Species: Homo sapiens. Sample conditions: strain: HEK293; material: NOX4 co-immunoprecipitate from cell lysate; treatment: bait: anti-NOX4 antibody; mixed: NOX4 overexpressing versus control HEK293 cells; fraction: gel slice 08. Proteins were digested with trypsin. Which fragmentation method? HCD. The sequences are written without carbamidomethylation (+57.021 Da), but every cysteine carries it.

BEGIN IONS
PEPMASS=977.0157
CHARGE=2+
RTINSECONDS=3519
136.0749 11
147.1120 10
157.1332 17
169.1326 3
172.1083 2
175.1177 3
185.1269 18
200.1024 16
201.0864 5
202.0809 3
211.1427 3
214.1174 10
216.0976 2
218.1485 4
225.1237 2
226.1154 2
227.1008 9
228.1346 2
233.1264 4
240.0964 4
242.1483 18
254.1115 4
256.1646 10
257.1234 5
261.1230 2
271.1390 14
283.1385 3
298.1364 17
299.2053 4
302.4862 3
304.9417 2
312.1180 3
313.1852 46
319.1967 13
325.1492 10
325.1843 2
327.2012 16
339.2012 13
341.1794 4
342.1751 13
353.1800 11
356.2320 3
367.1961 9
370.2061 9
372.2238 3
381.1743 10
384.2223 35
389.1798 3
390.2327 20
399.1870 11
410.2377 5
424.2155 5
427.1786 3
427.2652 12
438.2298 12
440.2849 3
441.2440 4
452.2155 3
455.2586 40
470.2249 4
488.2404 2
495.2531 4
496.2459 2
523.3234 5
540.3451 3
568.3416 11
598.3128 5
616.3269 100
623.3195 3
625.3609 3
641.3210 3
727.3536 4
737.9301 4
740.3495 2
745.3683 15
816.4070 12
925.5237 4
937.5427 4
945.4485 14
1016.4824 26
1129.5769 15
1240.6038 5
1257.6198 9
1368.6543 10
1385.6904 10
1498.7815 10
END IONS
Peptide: ALQAAIQQLAEAQ(deam)PEATAK (very high)
Modified residues: deamidation on Q13
Formula: C84H141N23O30
Monoisotopic mass: 1952.0215 Da
Mass error: -2.4 ppm
Intensity explained: 74%
Protein match: Stalled ribosome sensor GCN1 (GCN1, Q92616)
Location: 69-87
Organism: Homo sapiens
Annotation: [(616.3269, "y6"), (313.1852, "b3"), (455.2586, "b5"), (384.2223, "b4"), (1016.4824, "y10"), (390.2327, "y4"), (185.1269, "b2"), (242.1483, "int. LQ"), (157.1332, "a2"), (298.1364, "int. AQ(deam)P"), (200.1024, "int. QA"), (1129.5769, "y11"), (745.3683, "y7"), (945.4485, "y9"), (271.1390, "int. QAA"), (319.1967, "y3"), (438.2298, "b5-NH3"), (427.2652, "a5"), (816.4070, "y8"), (399.1870, "int. PEAT"), (568.3416, "b6"), (1385.6904, "y13"), (1368.6543, "y13-NH3"), (147.1120, "y1"), (256.1646, "int. AAI"), (1257.6198, "y12"), (370.2061, "int. IQQ"), (367.1961, "b4-NH3"), (227.1008, "int. Q(deam)P"), (598.3128, "y6-H2O"), (201.0864, "int. AE"), (257.1234, "int. QQ"), (1240.6038, "y12-NH3"), (727.3536, "y7-H2O"), (937.5427, "b9"), (441.2440, "int. AIQQ"), (218.1485, "y2"), (470.2249, "int. PEATA"), (372.2238, "y4-H2O"), (540.3451, "a6"), (427.1786, "int. EAQ(deam)P"), (172.1083, "int. QA-CO")]